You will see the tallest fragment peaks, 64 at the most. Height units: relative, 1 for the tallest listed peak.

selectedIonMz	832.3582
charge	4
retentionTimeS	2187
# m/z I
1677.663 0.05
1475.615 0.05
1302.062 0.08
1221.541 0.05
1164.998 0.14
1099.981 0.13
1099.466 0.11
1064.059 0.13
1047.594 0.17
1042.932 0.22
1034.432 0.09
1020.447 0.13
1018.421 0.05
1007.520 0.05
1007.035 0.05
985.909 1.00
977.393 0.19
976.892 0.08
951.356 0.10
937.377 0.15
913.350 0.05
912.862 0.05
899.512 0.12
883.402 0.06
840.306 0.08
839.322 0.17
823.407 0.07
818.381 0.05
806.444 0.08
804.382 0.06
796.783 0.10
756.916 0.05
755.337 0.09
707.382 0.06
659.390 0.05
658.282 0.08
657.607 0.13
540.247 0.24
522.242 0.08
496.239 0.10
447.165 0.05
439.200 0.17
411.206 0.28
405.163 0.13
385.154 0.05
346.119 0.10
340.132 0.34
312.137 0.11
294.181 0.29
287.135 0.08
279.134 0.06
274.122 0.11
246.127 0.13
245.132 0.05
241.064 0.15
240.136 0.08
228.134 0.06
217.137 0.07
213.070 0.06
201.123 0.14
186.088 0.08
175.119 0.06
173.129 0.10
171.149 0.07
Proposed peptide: C(pyrocam)PVVTGQC(cam)LMLNPPNHC(cam)ETDHQC(cam)VSDFK (0.75)
Neutral mass: 3325.404 Da
Peak labels:
| m/z | ion |
|---|---|
| 173.129 | int. VT-CO |
| 186.088 | int. GQ |
| 201.123 | int. VT |
| 213.070 | a2 |
| 217.137 | int. LM-CO |
| 228.134 | int. LN |
| 241.064 | b2 |
| 245.132 | int. LM |
| 246.127 | int. C(cam)L-CO |
| 274.122 | int. C(cam)L |
| 287.135 | int. TGQ |
| 294.181 | y2 |
| 312.137 | a3 |
| 340.132 | b3 |
| 346.119 | int. GQC(cam) |
| 405.163 | int. C(cam)LM |
| 411.206 | a4 |
| 439.200 | b4 |
| 447.165 | int. TGQC(cam) |
| 496.239 | y4 |
| 522.242 | b5-H2O |
| 540.247 | b5 |
| 657.607 | y16+++ |
| 755.337 | y6 |
| 883.402 | y7 |
| 937.377 | y15++ |
| 977.393 | y16-NH3++ |
| 985.909 | y16++ |
| 1020.447 | y8 |
| 1042.932 | y17++ |
| 1099.466 | y18++ |
| 1164.998 | y19++ |
| 1221.541 | y20++ |

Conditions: Organism of origin: Mustela nigripes. Experimental condition: material: semen (pooled by diet group); method: C18 nanoLC 60 min, Orbitrap Exploris 480, data-dependent acquisition. Proteins were subjected to digestion with trypsin.